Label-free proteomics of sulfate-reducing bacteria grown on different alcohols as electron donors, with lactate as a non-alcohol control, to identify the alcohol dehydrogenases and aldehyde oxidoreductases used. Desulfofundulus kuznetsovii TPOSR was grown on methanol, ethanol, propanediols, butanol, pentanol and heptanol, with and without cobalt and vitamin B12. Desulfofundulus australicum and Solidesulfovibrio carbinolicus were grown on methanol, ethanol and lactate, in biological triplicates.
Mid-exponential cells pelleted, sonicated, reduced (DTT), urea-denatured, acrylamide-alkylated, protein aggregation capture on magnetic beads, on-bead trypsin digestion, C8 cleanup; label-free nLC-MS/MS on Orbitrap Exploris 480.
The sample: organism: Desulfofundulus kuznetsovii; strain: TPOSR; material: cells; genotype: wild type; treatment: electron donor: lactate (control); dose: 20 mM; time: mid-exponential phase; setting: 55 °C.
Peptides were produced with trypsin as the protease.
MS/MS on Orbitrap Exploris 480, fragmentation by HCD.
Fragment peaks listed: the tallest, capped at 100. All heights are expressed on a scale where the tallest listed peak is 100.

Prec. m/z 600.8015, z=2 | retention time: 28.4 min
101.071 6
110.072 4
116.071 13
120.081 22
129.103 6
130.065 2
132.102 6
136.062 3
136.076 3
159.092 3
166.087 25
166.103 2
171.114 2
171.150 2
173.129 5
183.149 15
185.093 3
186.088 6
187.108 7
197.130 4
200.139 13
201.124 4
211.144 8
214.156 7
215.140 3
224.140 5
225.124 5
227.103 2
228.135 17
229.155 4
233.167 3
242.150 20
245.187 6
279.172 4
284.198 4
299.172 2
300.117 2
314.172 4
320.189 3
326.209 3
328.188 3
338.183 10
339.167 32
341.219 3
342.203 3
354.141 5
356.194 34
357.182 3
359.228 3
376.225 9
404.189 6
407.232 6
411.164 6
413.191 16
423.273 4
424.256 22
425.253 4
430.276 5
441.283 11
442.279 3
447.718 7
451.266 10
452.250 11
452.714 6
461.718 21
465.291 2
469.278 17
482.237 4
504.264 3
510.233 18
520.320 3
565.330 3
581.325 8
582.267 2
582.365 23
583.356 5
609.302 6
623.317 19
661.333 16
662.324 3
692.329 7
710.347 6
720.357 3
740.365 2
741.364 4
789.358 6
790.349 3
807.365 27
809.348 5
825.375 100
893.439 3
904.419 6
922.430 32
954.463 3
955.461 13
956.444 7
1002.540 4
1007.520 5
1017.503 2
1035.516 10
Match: SEHGVISDPIF (0.99)
Share of listed intensity explained: 40%; Observed mass: 1199.588 Da; Termini: one end was not made by the enzyme
Interpreted peaks: 166.087: y1 | 279.172: y2 | 376.225: y3 | 354.141: b3 | 411.164: b4 | 510.233: b5 | 623.317: b6 | 710.347: b7 | 825.375: b8 | 413.191: b8++ | 922.430: b9 | 461.718: b9++ | 1035.516: b10 | 807.365: b8-H2O | 404.189: b8-H2O++ | 904.419: b9-H2O | 452.714: b9-H2O++ | 1017.503: b10-H2O | 482.237: a5 | 1007.520: a10 | 110.072: imm(H) | 120.081: imm(F)